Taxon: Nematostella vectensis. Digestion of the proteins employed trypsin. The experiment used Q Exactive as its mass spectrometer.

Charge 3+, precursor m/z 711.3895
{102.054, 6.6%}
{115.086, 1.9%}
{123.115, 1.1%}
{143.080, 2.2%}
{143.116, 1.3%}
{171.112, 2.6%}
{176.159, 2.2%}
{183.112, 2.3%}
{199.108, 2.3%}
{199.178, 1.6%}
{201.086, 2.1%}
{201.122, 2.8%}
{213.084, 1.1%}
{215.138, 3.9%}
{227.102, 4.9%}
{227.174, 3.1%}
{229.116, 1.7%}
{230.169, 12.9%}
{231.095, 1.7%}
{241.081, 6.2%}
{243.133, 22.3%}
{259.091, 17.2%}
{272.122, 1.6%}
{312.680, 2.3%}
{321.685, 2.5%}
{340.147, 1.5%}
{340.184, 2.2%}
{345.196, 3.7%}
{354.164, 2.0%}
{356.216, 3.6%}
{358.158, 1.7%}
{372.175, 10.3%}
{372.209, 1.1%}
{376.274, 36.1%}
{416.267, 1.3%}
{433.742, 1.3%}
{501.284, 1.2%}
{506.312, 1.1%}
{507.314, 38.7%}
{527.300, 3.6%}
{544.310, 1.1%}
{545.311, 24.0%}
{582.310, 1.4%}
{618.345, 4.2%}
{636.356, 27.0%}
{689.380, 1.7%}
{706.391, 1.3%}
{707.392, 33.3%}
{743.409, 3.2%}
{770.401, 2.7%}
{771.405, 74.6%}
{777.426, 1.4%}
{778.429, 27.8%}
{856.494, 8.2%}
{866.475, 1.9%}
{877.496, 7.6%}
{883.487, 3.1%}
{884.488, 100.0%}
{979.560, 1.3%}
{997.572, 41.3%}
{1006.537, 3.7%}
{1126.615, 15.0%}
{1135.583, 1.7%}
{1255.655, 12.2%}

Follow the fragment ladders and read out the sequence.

Neutral mass 2131.147 Da (precursor m/z 711.3895, 3+).

Reading from the C-terminal end, the y series starts at water plus a proton (19.018):
y1 376.274: +357.256 = K(+229.16)
y2 507.314: +131.040 = M
y3 636.356: +129.042 = E
y4 707.392: +71.036 = A
y5 778.429: +71.037 = A
y6 877.496: +99.067 = V
y7 1006.537: +129.041 = E
y8 1135.583: +129.046 = E
From: last y ion; to: whole peptide (MH+); difference: 996.57 = a gap, not read here

b series, reading in from the N-terminus, initial value a proton (1.007):
b1 345.196: +344.189 = D with the terminal +229.16
b3 545.311: +200.115 = possibly L/I + S, or T + V
b5 771.405: +226.094 = possibly E + P
b6 884.488: +113.083 = L/I
b7 997.572: +113.084 = L/I
b8 1126.615: +129.043 = E
b9 1255.655: +129.040 = E

Partial sequence: (+229.16)-D[200.115 Da][226.094 Da]LLEEVAAEMK(+229.16). L = Leu or Ile.

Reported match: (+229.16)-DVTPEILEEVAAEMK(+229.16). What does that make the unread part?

VT weighs 200.116, for the gap of 200.115.
PE weighs 226.095, for the gap of 226.094.
Its calculated mass is 2131.149 Da, and the precursor gives 2131.147.

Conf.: confident, 99%
Assigned peaks: y1 (376.274) | y2 (507.314) | y3 (636.356) | y4 (707.392) | y5 (778.429) | y6 (877.496) | y7 (1006.537) | y8 (1135.583) | b1 (345.196) | b3 (545.311) | b5 (771.405) | b6 (884.488) | b7 (997.572) | b8 (1126.615) | b9 (1255.655) | y3-H2O (618.345) | y4-H2O (689.380) | b3-H2O (527.300) | b6-H2O (866.475) | b7-H2O (979.560) | a2 (416.267) | a5 (743.409) | a6 (856.494) | internal AA-CO (115.086) | internal AA (143.080) | internal VA-CO (143.116) | internal VA (171.112) | internal VT-H2O (183.112) | internal TP (199.108) | internal IL-CO (199.178) | internal AE (201.086) | internal VT (201.122) | internal EI-CO (215.138) | internal PE (227.102) | internal IL (227.174) | internal EV (229.116) | internal EE-CO (231.095) | internal EE-H2O (241.081) | internal EI (243.133) | internal EE (259.091) | internal AAE (272.122) | internal EEV-H2O (340.147) | internal PEI (340.184) | internal LEE-H2O (354.164) | internal EIL (356.216) | internal EEV (358.158) | internal LEE (372.175) | internal PEILE (582.310) | immonium E (102.054) | intact tag (230.169)